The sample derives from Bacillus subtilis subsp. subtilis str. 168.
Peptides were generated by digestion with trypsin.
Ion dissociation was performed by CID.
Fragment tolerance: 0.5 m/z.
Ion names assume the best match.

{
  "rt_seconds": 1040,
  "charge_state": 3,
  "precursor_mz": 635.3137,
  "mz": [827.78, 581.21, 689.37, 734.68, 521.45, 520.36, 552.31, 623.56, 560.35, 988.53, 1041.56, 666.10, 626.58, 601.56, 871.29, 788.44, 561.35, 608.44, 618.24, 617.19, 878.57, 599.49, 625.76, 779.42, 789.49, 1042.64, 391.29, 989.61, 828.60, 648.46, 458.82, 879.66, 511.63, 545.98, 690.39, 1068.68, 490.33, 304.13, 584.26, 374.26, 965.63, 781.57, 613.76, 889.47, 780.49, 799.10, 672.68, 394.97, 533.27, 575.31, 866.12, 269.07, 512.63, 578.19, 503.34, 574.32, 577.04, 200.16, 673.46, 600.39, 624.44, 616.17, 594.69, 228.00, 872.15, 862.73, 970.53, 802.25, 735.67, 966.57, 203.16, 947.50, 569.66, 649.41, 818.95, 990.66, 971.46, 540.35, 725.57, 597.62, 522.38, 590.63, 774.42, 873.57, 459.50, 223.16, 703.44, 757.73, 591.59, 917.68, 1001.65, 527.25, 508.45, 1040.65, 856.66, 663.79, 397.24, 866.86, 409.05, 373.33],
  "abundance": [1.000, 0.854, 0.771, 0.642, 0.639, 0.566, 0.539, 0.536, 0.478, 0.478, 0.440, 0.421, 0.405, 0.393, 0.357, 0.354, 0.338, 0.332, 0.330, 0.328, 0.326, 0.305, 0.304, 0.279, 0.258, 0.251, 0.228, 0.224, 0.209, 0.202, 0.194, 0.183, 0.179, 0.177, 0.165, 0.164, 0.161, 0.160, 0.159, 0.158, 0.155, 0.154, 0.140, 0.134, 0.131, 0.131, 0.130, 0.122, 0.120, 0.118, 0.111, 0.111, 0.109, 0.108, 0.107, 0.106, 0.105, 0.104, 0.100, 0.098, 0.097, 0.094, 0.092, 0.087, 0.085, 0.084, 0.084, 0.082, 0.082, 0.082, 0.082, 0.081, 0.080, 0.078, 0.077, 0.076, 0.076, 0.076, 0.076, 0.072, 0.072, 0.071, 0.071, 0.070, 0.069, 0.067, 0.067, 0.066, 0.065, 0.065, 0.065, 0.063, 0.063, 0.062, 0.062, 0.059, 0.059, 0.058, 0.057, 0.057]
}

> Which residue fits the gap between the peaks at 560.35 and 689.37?
The step is 129.02; glutamate (E) has residue mass 129.04 and matches it.

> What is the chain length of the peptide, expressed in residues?
It contains 16 residues.

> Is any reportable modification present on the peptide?
No, there is none to report.

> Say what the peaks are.
374.26 is y3; 503.34 is y4; 560.35 is y5; 689.37 is y6; 788.44 is y7; 394.97 is y7++; 458.82 is y8++; 508.45 is y9++; 601.56 is y10++; 666.10 is y11++; 734.68 is y12++; 799.10 is y13++; 533.27 is y13+++; 827.78 is y14++; 552.31 is y14+++; 871.29 is y15++; 581.21 is y15+++; 574.32 is b5; 703.44 is b6; 889.47 is b7; 988.53 is b8; 608.44 is b10++; 599.49 is b10-H2O++; 223.16 is a2; 690.39 is y6 isotope; 989.61 is b8 isotope

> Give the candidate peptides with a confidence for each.
YSGEHEWVKVEGEKAR (near certain)

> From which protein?
Glycine cleavage system H protein (gcvH, O32174), residues 9 to 24.